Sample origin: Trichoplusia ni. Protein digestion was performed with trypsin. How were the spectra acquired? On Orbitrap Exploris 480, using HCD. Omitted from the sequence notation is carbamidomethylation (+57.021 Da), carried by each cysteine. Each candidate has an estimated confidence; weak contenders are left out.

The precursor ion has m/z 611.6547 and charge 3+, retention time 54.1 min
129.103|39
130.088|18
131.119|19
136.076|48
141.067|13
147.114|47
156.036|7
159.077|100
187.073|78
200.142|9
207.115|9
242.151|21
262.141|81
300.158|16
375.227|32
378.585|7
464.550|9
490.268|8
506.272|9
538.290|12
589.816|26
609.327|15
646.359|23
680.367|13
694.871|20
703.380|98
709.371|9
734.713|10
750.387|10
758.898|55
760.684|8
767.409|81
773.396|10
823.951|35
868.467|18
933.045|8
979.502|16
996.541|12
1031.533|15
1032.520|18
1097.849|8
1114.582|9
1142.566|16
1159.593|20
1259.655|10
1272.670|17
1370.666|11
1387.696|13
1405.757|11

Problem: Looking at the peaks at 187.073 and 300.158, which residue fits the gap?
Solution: Observed difference: 113.085. Matching residue: leucine or isoleucine (L/I). Residue mass: 113.084.

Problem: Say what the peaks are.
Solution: y1+ 147.114, y2+ 262.141, y3+ 375.227, y4+ 538.290, y5+ 609.327, y6+ 680.367, y10++ 589.816, y11++ 646.359, y12+ 1405.757, y12++ 703.380, y13++ 767.409, y14++ 823.951, b2+ 187.073, b3+ 300.158, y1-H2O+ 129.103, y1-NH3+ 130.088, y12-NH3++ 694.871, y13-NH3++ 758.898, a2+ 159.077, internal LQ 242.151, imm(Y) 136.076

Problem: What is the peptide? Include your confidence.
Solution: DALQNLNDRLAAYIDK
Est. probability: 99%

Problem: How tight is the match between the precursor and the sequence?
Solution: Calculation gives m/z 611.6549, hence an error of -0.3 ppm.